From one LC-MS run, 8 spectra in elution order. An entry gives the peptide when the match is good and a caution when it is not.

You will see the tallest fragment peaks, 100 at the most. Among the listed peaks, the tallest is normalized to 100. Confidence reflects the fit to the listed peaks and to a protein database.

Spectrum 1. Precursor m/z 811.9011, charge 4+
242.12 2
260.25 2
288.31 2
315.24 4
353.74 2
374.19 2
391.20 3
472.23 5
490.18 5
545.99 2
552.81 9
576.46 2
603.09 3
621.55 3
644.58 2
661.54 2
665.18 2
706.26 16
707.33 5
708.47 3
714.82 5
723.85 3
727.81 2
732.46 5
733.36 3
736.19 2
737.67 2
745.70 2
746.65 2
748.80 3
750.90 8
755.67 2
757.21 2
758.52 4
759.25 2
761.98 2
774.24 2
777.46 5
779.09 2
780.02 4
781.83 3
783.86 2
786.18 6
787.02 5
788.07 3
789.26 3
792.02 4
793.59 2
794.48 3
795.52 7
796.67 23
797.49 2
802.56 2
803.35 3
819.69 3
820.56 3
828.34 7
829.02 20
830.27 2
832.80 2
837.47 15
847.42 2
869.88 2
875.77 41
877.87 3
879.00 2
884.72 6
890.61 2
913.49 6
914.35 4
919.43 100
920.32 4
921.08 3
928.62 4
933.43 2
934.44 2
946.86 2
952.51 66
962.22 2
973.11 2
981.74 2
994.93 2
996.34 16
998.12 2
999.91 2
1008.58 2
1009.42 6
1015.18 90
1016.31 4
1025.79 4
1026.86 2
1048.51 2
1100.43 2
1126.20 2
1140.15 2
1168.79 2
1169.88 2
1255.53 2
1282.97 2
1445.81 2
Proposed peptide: TTGMVMDSGDGVTHTVPIYEGYNLPHAILR
Confidence in the match: 99%
Error: +1.9 ppm | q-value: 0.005
Fragment assignments:
- y2, 288.31
- y6, 706.26
- y8, 933.43
- y12, 1445.81
- y15(2+), 877.87
- y16(2+), 928.62
- y20(3+), 750.90
- y23(3+), 837.47
- y24(3+), 875.77
- y26(3+), 952.51
- y28(3+), 1015.18
- b4, 391.20
- b5, 490.18
- b15(2+), 745.70
- b3-H2O, 242.12
- y25(3+) or y16-H2O(2+), 919.43
- y6 isotope, 707.33

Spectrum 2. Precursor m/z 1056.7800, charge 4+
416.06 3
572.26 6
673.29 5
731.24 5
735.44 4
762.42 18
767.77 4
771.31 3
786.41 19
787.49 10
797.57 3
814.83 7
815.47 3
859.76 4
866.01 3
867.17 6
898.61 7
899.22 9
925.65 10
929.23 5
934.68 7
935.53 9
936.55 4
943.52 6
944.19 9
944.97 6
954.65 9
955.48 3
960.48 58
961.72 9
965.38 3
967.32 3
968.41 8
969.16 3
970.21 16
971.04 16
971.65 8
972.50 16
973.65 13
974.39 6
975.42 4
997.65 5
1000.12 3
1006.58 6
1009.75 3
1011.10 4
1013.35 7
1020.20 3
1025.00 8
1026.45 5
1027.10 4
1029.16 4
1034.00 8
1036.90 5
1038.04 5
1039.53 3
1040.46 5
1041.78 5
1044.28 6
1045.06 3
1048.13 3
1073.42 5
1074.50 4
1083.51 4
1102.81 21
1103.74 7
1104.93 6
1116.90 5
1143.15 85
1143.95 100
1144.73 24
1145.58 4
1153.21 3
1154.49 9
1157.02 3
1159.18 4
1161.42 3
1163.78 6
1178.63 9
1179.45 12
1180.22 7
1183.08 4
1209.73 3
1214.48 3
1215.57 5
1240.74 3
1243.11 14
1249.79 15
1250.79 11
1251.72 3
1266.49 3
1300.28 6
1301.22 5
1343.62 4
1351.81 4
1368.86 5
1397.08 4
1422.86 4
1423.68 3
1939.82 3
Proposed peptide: (tmt)-DNLTLWTSDM(ox)TTDGAAPAPQAAGEEK(tmt)AEEVSGEK(tmt) as its M+1 isotope
Confidence in the match: 90%
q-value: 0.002
Fragment assignments:
- y7, 1006.58
- y18(2+), 1143.15
- y19(2+), 1178.63
- y21(2+), 1243.11
- y22(2+), 1300.28
- b3, 572.26
- b4, 673.29
- b5, 786.41
- b6, 972.50
- b10, 1422.86
- b14(2+), 899.22
- b16(2+), 970.21
- b19(2+), 1102.81
- y32-H2O(3+), 1249.79
- b6-H2O, 954.65
- y18(3+) or b11(2+), 762.42
- b5 isotope, 787.49
- b10 isotope, 1423.68

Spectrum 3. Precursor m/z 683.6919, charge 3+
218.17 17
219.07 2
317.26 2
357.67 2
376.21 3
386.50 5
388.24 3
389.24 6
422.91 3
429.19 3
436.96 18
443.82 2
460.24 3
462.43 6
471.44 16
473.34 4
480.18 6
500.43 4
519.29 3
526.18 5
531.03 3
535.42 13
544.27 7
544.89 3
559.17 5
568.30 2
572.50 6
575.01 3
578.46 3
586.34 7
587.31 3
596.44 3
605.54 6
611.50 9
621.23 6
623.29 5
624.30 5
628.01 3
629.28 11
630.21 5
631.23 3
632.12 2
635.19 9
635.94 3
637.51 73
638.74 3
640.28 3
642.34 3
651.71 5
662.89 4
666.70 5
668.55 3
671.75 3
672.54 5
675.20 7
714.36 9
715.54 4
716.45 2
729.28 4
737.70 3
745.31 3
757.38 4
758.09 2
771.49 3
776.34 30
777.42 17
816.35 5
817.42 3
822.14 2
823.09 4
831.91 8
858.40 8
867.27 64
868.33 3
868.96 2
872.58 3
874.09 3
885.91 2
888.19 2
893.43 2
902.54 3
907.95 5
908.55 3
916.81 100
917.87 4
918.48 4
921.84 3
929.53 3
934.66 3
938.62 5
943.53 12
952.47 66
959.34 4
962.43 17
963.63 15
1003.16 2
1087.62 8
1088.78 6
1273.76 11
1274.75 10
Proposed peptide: (tmt)-AATIQGTSQWPYQAVAQ
Confidence in the match: 90%
Error: +0.4 ppm | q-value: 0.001
Fragment assignments:
- y2, 218.17
- y4, 388.24
- y7, 776.34
- y8, 962.43
- b3, 473.34
- b4, 586.34
- b5, 714.36
- b6, 771.49
- b7(2+), 436.96
- b9, 1087.62
- b10, 1273.76
- b10(2+), 637.51
- b13(2+), 831.91
- b14(2+), 867.27
- b15(2+), 916.81
- b16(2+), 952.47
- b4-H2O, 568.30
- b8-H2O(2+), 471.44
- b9-H2O(2+), 535.42
- b14-H2O(2+) or b14-NH3(2+), 858.40
- b4 isotope, 587.31
- b5 isotope, 715.54
- y7 isotope, 777.42
- b9 isotope, 1088.78
- b10 isotope, 1274.75

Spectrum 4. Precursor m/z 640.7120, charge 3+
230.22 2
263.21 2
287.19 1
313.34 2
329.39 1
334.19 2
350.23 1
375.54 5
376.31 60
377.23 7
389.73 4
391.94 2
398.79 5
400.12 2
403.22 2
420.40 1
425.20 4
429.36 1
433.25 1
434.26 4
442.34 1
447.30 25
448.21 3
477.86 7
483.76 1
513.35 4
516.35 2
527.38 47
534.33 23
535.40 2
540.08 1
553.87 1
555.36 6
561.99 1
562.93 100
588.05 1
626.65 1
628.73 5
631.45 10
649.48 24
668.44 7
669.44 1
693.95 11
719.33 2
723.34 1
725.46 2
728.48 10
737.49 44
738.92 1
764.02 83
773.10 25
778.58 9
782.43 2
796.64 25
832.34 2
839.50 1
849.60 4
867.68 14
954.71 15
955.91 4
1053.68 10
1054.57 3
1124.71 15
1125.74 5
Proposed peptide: (tmt)-VLILGGGDVAFDSAK(tmt)
Confidence in the match: 99%
Error: +0.4 ppm | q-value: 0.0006
Fragment assignments:
- y1, 376.31
- y2, 447.30
- y3, 534.33
- y4, 649.48
- y5(2+), 398.79
- y6, 867.68
- y6(2+), 434.26
- b3, 555.36
- b4, 668.44
- b5, 725.46
- b8, 954.71
- b8(2+), 477.86
- b9, 1053.68
- b10, 1124.71
- b10(2+), 562.93
- b12(2+), 693.95
- b13(2+), 737.49
- b14(2+), 773.10
- y3-H2O, 516.35
- y4-H2O, 631.45
- y5-H2O, 778.58
- y6-H2O, 849.60
- b13-H2O(2+), 728.48
- b14-H2O(2+), 764.02
- b9(2+) or a3, 527.38
- y14(2+) or y5, 796.64
- y1 isotope, 377.23
- y2 isotope, 448.21
- y3 isotope, 535.40
- b4 isotope, 669.44
- b9 isotope, 1054.57
- b10 isotope, 1125.74

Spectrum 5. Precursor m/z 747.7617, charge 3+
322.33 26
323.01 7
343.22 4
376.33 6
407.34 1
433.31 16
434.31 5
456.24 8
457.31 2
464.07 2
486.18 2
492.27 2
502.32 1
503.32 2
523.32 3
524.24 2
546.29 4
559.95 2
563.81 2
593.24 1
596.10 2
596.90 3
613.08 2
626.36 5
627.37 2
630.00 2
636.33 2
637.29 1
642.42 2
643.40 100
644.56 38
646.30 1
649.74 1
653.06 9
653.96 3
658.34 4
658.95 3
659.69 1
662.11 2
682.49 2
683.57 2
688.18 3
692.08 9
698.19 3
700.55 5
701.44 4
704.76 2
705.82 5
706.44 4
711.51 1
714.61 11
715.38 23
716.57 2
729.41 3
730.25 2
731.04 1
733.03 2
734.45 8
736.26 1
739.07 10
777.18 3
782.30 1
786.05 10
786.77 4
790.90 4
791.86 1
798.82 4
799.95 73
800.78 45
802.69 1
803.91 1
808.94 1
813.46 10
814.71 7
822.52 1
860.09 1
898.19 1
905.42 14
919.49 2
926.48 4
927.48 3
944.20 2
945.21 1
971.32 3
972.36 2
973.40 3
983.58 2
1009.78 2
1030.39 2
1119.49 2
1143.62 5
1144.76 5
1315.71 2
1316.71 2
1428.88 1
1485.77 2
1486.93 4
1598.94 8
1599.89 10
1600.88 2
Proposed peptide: (tmt)-ILGLGDQGC(cam)N(deam)GIGIPIGK(tmt)
Confidence in the match: 55%
Not ruled out: (tmt)-ILGLGDQ(deam)GC(cam)NGIGIPIGK(tmt) (prob. 15%)
Fragment assignments, taking the likeliest candidate:
- y1, 376.33
- y2, 433.31
- y3, 546.29
- y4, 643.40
- y4(2+), 322.33
- y6, 813.46
- b1, 343.22
- b2, 456.24
- b9, 1143.62
- b12(2+), 714.61
- b14, 1598.94
- b14(2+), 799.95
- b16(2+), 905.42
- b12-H2O(2+), 705.82
- b13-H2O(2+), 734.45
- b14-H2O(2+), 790.90
- y2 isotope, 434.31
- b2 isotope, 457.31
- y4 isotope, 644.56
- b14 isotope, 1599.89

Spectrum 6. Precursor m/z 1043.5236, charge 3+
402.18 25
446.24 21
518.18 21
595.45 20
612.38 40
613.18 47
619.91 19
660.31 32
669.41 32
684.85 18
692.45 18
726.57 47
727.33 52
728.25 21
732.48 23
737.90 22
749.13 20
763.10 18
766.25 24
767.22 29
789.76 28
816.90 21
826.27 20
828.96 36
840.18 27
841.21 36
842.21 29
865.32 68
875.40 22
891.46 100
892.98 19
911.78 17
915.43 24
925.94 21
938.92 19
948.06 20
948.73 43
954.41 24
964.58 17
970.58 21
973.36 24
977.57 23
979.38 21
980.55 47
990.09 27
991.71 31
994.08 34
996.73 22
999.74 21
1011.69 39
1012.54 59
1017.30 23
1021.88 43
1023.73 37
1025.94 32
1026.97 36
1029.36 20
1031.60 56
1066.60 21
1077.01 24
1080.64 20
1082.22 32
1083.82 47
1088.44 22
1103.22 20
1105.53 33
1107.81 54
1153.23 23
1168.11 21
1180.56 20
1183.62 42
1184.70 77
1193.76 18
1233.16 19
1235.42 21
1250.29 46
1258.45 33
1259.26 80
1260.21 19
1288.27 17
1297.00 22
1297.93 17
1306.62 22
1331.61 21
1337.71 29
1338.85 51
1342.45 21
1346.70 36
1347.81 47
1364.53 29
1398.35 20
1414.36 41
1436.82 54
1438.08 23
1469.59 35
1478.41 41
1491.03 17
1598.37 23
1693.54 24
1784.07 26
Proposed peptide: (tmt)-FELFVNQTEVC(cam)NAYTELNN(deam)PLVQR
Confidence in the match: 45%
Not ruled out: (tmt)-FELFVNQTEVC(cam)NAYTELN(deam)NPLVQR (prob. 45%)
Fragment assignments, taking the likeliest candidate:
- y3, 402.18
- y5, 612.38
- y6, 727.33
- y7, 841.21
- y8, 954.41
- y9, 1083.82
- y10, 1184.70
- y11, 1347.81
- y13(2+), 767.22
- y17(2+), 1011.69
- b7, 1107.81
- b9, 1337.71
- b10, 1436.82
- b13(2+), 891.46
- b14(2+), 973.36
- b15(2+), 1023.73
- b16(2+), 1088.44
- b19(2+), 1259.26
- b21(2+), 1364.53
- y5-NH3, 595.45
- b19-H2O(2+), 1250.29
- y9-NH3 or y18-H2O(2+), 1066.60
- y6 isotope, 728.25

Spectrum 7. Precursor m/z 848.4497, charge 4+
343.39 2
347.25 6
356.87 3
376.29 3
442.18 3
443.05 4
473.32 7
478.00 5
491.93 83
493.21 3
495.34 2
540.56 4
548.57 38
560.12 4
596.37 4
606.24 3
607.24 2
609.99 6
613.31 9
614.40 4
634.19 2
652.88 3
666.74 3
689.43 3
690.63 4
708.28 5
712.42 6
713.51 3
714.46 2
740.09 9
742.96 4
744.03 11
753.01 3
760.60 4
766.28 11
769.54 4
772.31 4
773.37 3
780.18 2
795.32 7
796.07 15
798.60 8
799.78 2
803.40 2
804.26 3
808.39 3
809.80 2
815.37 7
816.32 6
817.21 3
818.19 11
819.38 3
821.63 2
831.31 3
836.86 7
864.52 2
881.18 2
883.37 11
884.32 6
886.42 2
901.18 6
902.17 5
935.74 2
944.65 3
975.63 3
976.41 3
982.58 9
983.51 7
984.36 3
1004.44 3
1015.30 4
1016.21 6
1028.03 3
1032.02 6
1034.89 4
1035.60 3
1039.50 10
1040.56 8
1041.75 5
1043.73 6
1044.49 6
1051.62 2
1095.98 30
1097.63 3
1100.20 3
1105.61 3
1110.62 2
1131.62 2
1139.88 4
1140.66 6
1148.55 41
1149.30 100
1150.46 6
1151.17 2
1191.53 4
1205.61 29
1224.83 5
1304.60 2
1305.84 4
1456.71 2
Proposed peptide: (tmt)-AQLAVGNVLPIGNLPEGTIIC(cam)NVEQ(deam)NVGDR
Confidence in the match: 70%
Not ruled out: (tmt)-AQLAVGNVLPIGNLPEGTIIC(cam)NVEQN(deam)VGDR (prob. 15%); (tmt)-AQLAVGNVLPIGNLPEGTIIC(cam)N(deam)VEQNVGDR (prob. 10%)
Fragment assignments, taking the likeliest candidate:
- y3, 347.25
- y7, 818.19
- y10, 1191.53
- y11, 1304.60
- y21(2+), 1148.55
- b4, 613.31
- b5, 712.42
- b6, 769.54
- b7, 883.37
- b8, 982.58
- b8(2+), 491.93
- b9(2+), 548.57
- b11, 1305.84
- b4 isotope, 614.40
- b5 isotope, 713.51
- y7 isotope, 819.38
- b7 isotope, 884.32
- b8 isotope, 983.51

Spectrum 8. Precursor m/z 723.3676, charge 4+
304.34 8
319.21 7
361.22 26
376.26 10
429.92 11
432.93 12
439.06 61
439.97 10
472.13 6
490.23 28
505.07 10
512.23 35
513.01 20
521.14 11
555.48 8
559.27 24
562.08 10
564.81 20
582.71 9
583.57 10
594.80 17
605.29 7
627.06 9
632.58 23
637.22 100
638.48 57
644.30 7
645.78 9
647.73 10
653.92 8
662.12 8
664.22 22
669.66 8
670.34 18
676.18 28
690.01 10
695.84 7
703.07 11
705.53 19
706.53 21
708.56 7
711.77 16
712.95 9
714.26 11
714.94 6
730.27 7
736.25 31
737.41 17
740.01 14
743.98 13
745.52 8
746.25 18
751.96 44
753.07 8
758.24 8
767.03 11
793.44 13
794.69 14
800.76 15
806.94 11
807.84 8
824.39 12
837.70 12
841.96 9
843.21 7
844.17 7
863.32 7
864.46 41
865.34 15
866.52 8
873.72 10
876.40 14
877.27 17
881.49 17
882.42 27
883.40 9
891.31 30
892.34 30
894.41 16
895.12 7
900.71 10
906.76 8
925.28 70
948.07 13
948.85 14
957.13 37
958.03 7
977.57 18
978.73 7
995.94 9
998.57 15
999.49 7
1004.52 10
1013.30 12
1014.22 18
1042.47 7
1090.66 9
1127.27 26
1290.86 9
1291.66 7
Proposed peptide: (tmt)-SEIFSTFSDNQQSVLIQVFEGER as its M+1 isotope
Confidence in the match: 90%
Not ruled out: (tmt)-SEIFSTFSDN(deam)QQSVLIQVFEGER (prob. 10%)
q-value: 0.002
Fragment assignments, taking the likeliest candidate:
- y2, 304.34
- y3, 361.22
- y4, 490.23
- y5, 637.22
- y5(2+), 319.21
- y6, 736.25
- y7, 864.46
- y7(2+), 432.93
- y8, 977.57
- y9, 1090.66
- y12(2+), 703.07
- y13(2+), 767.03
- y15(2+), 881.49
- y16(2+), 925.28
- y17(2+), 998.57
- b3, 559.27
- b4, 706.53
- b5, 793.44
- b6, 894.41
- b14(2+), 900.71
- b15(2+), 957.13
- b18(2+), 1127.27
- y4-H2O, 472.13
- b6-H2O, 876.40
- y6 isotope, 737.41
- y7 isotope, 865.34
- y8 isotope, 978.73

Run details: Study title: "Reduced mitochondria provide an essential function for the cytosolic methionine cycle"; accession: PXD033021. In terms of species, the sample is from Paratrimastix pyriformis. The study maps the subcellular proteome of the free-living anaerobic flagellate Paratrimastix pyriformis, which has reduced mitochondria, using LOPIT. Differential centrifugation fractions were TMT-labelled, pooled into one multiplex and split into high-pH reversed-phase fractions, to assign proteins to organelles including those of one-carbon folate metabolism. The sample: material: cells; tmt channels: differential centrifugation subcellular fractions (LOPIT). The digest was prepared with trypsin. MS/MS on Orbitrap Fusion, fragmentation by CID. Expect fragment mass errors of up to 0.5 m/z.